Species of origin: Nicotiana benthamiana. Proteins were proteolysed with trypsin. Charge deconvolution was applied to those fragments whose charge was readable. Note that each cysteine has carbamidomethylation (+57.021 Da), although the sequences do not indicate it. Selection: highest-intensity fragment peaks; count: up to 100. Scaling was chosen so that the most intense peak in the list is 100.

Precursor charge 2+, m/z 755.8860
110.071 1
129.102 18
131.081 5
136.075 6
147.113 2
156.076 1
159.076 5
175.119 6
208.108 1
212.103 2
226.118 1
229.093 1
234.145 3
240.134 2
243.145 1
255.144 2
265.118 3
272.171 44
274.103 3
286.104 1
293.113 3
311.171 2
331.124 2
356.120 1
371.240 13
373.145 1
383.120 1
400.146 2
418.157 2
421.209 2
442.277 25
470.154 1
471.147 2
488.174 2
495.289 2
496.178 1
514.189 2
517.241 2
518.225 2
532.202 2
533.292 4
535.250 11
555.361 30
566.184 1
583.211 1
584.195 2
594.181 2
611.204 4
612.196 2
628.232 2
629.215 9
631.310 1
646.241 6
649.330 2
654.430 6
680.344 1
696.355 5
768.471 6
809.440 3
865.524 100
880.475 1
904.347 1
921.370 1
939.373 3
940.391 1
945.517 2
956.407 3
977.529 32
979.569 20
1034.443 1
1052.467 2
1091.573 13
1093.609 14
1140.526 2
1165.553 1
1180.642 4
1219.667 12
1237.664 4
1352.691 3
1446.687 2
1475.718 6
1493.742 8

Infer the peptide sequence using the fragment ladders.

The precursor, m/z 755.8860 with charge state 2+, has neutral mass 1509.757 Da.

The y series goes from the C-terminus, and its starting value is water plus a proton (19.018):
y1 175.119: +156.101 = R
y2 272.171: +97.052 = P
y3 371.240: +99.069 = V
y4 442.277: +71.037 = A
y5 555.361: +113.084 = L/I
y6 654.430: +99.069 = V
y7 768.471: +114.041 = N
y8 865.524: +97.053 = P
y9 979.569: +114.045 = N
y10 1093.609: +114.040 = N
y11 1180.642: +87.033 = S
y12 1237.664: +57.022 = G
y13 1352.691: +115.027 = D
Whole peptide (MH+) minus the last y ion: 158.07 = a mass that would fit A + S, or G + T

We read the b series from the N-terminus, starting from a proton (1.007):
b2 159.076: +158.069 = a mass that would fit A + S, or G + T
b3 274.103: +115.027 = D
b4 331.124: +57.021 = G
b5 418.157: +87.033 = S
b6 532.202: +114.045 = N
b7 646.241: +114.039 = N
b? 956.407: +310.166 = a gap, not read here
b? 1140.526: +184.119 = a mass that would fit A + L/I
Step from the last b ion to MH+ less water: 352.23 = a gap, not read here

Sequence with mass gaps: [gap 158.069]DGSNNPNVLAVPR. Mass does not tell L from I, so L stands for either.

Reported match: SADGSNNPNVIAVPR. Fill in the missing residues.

SA weighs 158.069, for the gap of 158.069.
Its calculated mass is 1509.754 Da, and the precursor gives 1509.757.

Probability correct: 0.99
Explained peaks:
865.52,y8
272.17,y2
555.36,y5
442.28,y4
979.57,y9
1093.61,y10
371.24,y3
629.22,b7-NH3
654.43,y6
768.47,y7
175.12,y1
646.24,b7
159.08,b2
131.08,a2
1180.64,y11
1237.66,y12
1352.69,y13
274.10,b3
939.37,b10-NH3
956.41,b10
212.10,int. NP
311.17,int. PNV
400.15,b5-H2O
255.14,y2-NH3
331.12,b4
628.23,b7-H2O
514.19,b6-H2O
1052.47,b11-NH3
495.29,int. PNVIA
1140.53,b12
418.16,b5
532.20,b6
373.15,int. GSNN
229.09,int. NN